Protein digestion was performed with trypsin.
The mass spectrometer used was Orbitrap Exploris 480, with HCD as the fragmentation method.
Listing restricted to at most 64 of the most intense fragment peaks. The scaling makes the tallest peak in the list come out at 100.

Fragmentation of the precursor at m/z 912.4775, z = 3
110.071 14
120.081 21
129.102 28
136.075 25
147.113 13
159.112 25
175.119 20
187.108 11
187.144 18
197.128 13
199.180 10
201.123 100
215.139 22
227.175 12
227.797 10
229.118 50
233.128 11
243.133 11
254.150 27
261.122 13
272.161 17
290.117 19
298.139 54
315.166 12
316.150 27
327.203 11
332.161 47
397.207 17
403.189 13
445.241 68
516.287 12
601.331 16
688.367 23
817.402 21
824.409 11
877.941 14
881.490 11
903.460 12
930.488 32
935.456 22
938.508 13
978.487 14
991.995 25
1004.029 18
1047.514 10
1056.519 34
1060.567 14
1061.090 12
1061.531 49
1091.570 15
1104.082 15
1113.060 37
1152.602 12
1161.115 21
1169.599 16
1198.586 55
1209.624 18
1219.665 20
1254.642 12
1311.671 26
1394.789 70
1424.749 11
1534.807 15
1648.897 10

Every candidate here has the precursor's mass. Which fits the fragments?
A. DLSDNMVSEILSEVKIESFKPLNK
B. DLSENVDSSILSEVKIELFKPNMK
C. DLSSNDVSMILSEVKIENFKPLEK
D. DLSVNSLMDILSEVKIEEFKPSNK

D, peptide DLSVNSLMDILSEVKIEEFKPSNK.

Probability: 99%
Fragment annotation: 120.08 = F immonium, 129.10 = y1-H2O, 147.11 = y1, 201.12 = a2, 229.12 = b2, 298.14 = b3-H2O, 315.17 = internal NSL, 316.15 = b3, 332.16 = internal SLM, 397.21 = b4-H2O, 445.24 = y4, 601.33 = y10-H2O 2+, 938.51 = y16 2+, 978.49 = y8, 1004.03 = y17 2+, 1060.57 = y18 2+, 1091.57 = y9, 1104.08 = y19 2+, 1161.12 = y20 2+, 1219.67 = y10, 1534.81 = y13